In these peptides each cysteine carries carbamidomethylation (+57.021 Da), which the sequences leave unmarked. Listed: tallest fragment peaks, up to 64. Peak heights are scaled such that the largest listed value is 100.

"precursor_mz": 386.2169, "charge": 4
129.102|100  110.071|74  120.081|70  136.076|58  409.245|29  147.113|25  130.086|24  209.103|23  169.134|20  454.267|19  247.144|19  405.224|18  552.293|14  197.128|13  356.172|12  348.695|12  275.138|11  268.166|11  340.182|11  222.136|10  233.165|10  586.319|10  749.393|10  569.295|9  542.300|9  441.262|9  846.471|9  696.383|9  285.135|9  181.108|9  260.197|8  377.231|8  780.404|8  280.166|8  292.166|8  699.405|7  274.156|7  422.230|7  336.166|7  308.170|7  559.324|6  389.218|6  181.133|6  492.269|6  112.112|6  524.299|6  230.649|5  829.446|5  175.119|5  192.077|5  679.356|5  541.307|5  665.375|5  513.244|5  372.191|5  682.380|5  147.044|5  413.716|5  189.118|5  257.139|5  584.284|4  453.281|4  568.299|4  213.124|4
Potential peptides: {"KYPVAHFIDQT(-18.01)LK": 0.85, "something else": 0.15}
Formula: C74H112N18O18
Calculated monoisotopic mass: 1540.8402 Da
Error: -1.1 ppm
Bond coverage: 8 of 12
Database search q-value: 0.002
Source protein: Plasma protease C1 inhibitor (SERPING1, P05155)
Protein positions: 329-341
Organism: Homo sapiens
Neutral mass: 1540.838 Da
Order not fixed by the main ion series: K1-Y2, V4-A5, D9-T11
Fragment annotation: 110.07 [immonium H], 120.08 [immonium F], 129.10 [y1-H2O], 130.09 [y1-NH3], 136.08 [immonium Y], 147.11 [y1], 169.13 [int PV-CO], 181.11 [int AH-CO], 197.13 [int PV], 209.10 [int AH], 257.14 [int HF-CO], 260.20 [y2], 268.17 [int PVA], 274.16 [b2-H2O], 275.14 [b2-NH3], 280.17 [b5²⁺], 285.14 [int HF], 292.17 [b2], 308.17 [int VAH], 340.18 [b6-NH3²⁺], 348.70 [b6²⁺], 356.17 [int AHF], 372.19 [b3-NH3], 389.22 [b3], 405.22 [int PVAH], 413.72 [b7-NH3²⁺], 422.23 [b7²⁺], 453.28 [y4-H2O], 454.27 [y4-NH3], 492.27 [y8²⁺], 513.24 [int HFID], 542.30 [b5-NH3], 552.29 [int PVAHF], 559.32 [b5], 569.30 [y5-NH3], 586.32 [y5], 665.38 [int PVAHFI], 679.36 [b6-NH3], 682.38 [y6-NH3], 696.38 [b6], 699.41 [y6], 829.45 [y7-NH3], 846.47 [y7]

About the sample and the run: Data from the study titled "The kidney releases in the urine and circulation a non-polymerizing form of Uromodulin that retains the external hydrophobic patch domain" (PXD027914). Source organism: Homo sapiens. The sample: material: urine; method: Orbitrap Exploris 480, FAIMS 3 compensation voltages, 180 min gradient. Digestion: trypsin. The fragmentation method was HCD.